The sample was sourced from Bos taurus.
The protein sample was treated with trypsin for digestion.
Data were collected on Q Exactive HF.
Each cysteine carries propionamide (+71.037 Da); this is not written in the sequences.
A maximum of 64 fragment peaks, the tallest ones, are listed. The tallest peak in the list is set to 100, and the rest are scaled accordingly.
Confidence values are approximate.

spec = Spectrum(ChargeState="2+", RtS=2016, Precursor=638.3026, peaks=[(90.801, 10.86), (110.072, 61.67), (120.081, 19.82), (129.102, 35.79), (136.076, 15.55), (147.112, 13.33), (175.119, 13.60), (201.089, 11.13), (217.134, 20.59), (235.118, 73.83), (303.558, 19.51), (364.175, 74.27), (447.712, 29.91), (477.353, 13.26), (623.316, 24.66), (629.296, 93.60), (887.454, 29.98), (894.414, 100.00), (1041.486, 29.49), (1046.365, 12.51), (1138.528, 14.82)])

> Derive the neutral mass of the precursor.
It comes to 1274.591 Da, via (m/z − 1.00728) × 2.

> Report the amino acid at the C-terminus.
R, that is, arginine.

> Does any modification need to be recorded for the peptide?
Negative.

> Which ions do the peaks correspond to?
175.119 is y1 | 623.316 is y5 | 894.414 is y7 | 447.712 is y7^2+ | 1041.486 is y8 | 1138.528 is y9 | 235.118 is b2 | 364.175 is b3-18 | 629.296 is p-18^2+ | 110.072 is Imm-H | 120.081 is Imm-F | 136.076 is Imm-Y

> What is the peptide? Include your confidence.
HPFPCPTSYR (0.99)

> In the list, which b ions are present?
b2.

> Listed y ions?
y1, y5, y7, y8 and y9.